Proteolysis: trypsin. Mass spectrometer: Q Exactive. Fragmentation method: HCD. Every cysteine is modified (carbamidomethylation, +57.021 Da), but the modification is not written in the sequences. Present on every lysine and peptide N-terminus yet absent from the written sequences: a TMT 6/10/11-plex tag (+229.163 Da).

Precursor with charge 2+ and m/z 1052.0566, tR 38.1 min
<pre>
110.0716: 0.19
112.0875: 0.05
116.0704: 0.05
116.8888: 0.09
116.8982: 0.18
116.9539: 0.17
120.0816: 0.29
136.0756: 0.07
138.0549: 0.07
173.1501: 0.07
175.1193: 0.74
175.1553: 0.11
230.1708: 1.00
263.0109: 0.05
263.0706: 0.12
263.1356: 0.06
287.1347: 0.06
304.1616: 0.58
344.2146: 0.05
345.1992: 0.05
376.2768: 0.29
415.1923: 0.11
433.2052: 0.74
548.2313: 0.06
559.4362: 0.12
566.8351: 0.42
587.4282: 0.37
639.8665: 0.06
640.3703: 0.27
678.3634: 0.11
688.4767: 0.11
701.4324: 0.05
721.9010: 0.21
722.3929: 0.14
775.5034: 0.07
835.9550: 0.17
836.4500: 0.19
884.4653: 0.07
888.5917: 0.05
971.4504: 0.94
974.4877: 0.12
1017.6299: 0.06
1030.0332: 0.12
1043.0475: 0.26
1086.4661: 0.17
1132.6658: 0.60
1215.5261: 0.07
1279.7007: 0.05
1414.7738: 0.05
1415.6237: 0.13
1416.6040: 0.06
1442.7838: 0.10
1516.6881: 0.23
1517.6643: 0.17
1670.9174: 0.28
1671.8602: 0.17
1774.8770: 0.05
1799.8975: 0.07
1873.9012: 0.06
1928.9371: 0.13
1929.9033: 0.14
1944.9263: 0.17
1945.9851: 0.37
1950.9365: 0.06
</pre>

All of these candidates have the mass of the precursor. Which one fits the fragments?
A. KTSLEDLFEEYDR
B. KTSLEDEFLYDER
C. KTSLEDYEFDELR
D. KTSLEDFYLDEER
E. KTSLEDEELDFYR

The answer is KTSLEDFYLDEER, option D. Matched b and y ions: 13 for A, 14 for B, 13 for C, 21 for D and 13 for E.

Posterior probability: 0.99
Fragment annotation: imm(R-NH3) 112.0875 | imm(F) 120.0816 | imm(Y) 136.0756 | y1 175.1193 | whole tag 230.1708 | y2-NH3 287.1347 | y2 304.1616 | y3-H2O 415.1923 | y3 433.2052 | y4 548.2313 | a1 559.4362 | b6++ 566.8351 | b1 587.4282 | b7++ 640.3703 | b2 688.4767 | b8++ 721.9010 | b3 775.5034 | b10++ 835.9550 | b10++ iso1 836.4500 | b4 888.5917 | y7 971.4504 | b5 1017.6299 | p-H2O++ 1043.0475 | y8 1086.4661 | b6 1132.6658 | y9 1215.5261 | y11 1415.6237 | b8 1442.7838 | y12 1516.6881 | b10 1670.9174